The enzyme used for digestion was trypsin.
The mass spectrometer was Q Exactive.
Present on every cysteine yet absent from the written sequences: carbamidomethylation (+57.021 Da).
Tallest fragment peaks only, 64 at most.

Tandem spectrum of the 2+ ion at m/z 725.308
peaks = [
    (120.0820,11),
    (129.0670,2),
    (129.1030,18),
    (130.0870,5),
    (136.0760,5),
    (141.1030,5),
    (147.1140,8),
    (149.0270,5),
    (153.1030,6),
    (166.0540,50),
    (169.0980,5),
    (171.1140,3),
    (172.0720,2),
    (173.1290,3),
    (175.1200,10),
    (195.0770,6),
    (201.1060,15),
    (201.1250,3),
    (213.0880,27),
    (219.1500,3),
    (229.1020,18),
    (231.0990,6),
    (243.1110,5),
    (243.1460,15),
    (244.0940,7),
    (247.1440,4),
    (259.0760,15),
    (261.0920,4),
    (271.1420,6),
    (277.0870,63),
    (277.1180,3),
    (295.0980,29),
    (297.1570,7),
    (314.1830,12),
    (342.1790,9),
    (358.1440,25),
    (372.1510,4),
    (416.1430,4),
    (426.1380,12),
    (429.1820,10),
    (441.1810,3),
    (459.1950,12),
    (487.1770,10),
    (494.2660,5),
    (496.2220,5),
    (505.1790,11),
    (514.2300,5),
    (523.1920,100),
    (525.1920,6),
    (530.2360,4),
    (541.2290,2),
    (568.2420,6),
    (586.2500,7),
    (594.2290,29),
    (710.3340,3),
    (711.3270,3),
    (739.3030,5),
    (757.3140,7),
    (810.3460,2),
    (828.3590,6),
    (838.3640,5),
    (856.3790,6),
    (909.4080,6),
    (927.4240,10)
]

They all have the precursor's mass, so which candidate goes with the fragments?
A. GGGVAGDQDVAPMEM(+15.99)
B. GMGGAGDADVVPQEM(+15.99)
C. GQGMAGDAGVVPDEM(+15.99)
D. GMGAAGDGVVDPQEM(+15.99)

A, GGGVAGDQDVAPMEM(+15.99). For the b and y ions, the match counts are 12 for A, 2 for B, 3 for C and 2 for D.

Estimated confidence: 0.99
Fragment matches:
int. AG	129.0670
int. AP-CO	141.1030
y1	166.0540
int. AP	169.0980
int. VA	171.1140
b3	172.0720
int. PM-CO	201.1060
int. PM	229.1020
y2-CH4SO	231.0990
a4	243.1460
int. DQ	244.0940
int. ME	261.0920
b4	271.1420
y2-H2O	277.0870
y2	295.0980
a5	314.1830
b5	342.1790
int. PME	358.1440
int. AGDQ	372.1510
int. GDQD	416.1430
y3	426.1380
int. APME	429.1820
y4-CH4SO	459.1950
b7-H2O	496.2220
y4-H2O	505.1790
b7	514.2300
y4	523.1920
y5	594.2290
b9-H2O	739.3030
b9	757.3140
b10-H2O	838.3640
b10	856.3790
b11-H2O	909.4080
b11	927.4240